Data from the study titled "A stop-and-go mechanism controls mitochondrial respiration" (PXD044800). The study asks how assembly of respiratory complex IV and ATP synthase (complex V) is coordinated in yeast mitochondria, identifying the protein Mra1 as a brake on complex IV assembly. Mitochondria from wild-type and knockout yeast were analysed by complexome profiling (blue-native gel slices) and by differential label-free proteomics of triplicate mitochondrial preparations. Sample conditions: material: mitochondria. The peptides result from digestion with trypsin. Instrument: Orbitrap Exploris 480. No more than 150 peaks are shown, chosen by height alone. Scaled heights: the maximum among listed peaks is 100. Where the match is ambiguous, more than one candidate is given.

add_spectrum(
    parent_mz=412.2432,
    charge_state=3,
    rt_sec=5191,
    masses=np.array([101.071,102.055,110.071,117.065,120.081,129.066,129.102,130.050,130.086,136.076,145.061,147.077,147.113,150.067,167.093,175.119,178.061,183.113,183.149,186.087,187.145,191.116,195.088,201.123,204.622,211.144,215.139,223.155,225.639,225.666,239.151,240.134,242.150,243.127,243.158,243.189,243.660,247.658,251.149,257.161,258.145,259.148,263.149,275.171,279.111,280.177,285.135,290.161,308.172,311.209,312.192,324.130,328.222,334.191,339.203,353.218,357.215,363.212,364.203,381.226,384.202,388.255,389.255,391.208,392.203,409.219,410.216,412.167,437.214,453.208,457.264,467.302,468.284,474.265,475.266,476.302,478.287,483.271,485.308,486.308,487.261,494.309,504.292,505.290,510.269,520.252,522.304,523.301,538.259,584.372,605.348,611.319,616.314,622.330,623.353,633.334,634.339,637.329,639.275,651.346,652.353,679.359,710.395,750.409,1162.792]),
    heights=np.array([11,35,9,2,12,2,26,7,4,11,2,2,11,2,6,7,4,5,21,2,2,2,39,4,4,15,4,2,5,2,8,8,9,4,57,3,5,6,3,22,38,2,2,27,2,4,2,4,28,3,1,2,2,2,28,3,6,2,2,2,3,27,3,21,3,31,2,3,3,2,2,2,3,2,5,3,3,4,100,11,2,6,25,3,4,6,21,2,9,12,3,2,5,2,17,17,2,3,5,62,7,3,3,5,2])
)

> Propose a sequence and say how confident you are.
1) GHLTLEVPLQK (confidence 99%)

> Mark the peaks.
[(101.071, "Imm-Q"), (102.055, "Imm-E"), (110.071, "Imm-H"), (129.102, "y1-H2O"), (130.086, "y1-NH3"), (147.113, "y1"), (167.093, "a2"), (183.149, "internal-PL-CO"), (187.145, "internal-LT-CO"), (195.088, "b2"), (211.144, "internal-PL"), (215.139, "internal-LT"), (223.155, "internal-HL-CO"), (242.150, "internal-LQ"), (243.158, "y4^2+"), (243.660, "y4^2+ isotope"), (251.149, "internal-HL"), (257.161, "y2-H2O"), (258.145, "y2-NH3"), (259.148, "y2-NH3 isotope"), (275.171, "y2"), (280.177, "a3"), (290.161, "b3-H2O"), (308.172, "b3"), (328.222, "internal-LTL"), (339.203, "internal-PLQ"), (357.215, "y6^2+"), (381.226, "a4"), (388.255, "y3"), (389.255, "y3 isotope"), (391.208, "b4-H2O"), (409.219, "b4"), (457.264, "internal-LTLE"), (468.284, "y4-NH3"), (485.308, "y4"), (486.308, "y4 isotope"), (494.309, "a5"), (504.292, "b5-H2O"), (505.290, "b5-H2O isotope"), (522.304, "b5"), (584.372, "y5"), (623.353, "a6"), (633.334, "b6-H2O"), (634.339, "b6-H2O isotope"), (651.346, "b6"), (652.353, "b6 isotope"), (750.409, "b7")]

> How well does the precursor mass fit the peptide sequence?
Compared with the calculated m/z (412.2433), the error amounts to -0.3 ppm.